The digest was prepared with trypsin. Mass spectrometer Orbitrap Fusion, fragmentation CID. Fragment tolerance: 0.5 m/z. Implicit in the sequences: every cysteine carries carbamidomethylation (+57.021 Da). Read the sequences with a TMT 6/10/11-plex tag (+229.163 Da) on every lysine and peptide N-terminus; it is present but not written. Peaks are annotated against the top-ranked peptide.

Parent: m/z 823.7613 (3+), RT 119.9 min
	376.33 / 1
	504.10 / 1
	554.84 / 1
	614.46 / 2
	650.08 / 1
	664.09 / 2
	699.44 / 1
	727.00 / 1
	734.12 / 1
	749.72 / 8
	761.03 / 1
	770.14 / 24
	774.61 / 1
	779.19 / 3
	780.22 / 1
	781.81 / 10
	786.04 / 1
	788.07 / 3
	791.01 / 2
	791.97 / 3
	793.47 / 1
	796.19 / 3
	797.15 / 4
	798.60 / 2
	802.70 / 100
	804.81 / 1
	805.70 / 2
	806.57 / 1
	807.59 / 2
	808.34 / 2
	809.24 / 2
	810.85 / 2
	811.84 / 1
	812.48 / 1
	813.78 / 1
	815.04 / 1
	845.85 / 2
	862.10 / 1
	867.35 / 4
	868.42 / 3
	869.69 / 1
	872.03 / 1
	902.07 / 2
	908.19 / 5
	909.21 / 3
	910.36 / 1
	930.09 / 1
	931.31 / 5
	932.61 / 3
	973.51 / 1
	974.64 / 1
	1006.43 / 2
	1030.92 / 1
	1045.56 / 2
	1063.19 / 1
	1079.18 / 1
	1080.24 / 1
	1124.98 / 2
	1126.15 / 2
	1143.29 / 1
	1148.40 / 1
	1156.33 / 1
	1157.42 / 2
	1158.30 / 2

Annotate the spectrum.
b11++ = 770.14, b5 = 779.19, b5 iso1 = 780.22, y14++ = 781.81, y15++ = 845.85, b6 = 908.19, b6 iso1 = 909.21, y9 = 931.31

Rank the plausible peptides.
TSMTEEYRVPDGM[Oxidation]VGLIIGR
Est. probability: 99%
Could also be: nothing close

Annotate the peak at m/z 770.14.
m/z 770.14 corresponds to b11++, i.e. the first 11 residues (TSMTEEYRVPD), charge 2+.

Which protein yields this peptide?
Far upstream element-binding protein 2 (KHSRP, Q92945), residues 143 to 162.

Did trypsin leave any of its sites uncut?
It contains 1, located after R8.

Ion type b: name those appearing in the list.
b5, b6 and b11.